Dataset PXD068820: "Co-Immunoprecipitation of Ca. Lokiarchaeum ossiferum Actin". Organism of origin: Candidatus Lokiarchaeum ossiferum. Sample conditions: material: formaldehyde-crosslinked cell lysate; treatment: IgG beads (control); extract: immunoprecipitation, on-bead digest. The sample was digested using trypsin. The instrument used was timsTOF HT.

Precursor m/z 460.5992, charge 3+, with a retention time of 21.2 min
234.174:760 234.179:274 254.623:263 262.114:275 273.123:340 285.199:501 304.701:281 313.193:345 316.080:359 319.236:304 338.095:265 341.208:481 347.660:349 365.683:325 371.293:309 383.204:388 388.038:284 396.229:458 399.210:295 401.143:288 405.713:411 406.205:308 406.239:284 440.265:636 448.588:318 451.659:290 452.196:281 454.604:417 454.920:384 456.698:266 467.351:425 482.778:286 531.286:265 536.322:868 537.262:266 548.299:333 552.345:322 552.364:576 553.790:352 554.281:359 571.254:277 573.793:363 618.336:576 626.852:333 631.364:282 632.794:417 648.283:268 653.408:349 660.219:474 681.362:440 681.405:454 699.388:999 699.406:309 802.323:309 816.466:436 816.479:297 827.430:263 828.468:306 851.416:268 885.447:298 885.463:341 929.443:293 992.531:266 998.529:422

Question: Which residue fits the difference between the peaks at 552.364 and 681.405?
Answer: The residue mass of glutamate (E) is 129.043, which matches the gap of 129.041.

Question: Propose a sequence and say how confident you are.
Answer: RKPLGEYFNKK, 0.99

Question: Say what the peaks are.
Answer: 536.322 -> y4, 699.388 -> y5, 885.447 -> y7, 998.529 -> y8, 548.299 -> y9^2+, 285.199 -> b2, 552.364 -> b5, 681.405 -> b6, 341.208 -> b6^2+, 405.713 -> y6-18^2+, 406.205 -> y6-17^2+, 653.408 -> a6, 454.920 -> prec-17^3+

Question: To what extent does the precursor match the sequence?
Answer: By calculation the m/z is 460.5980, which means an error of +2.6 ppm.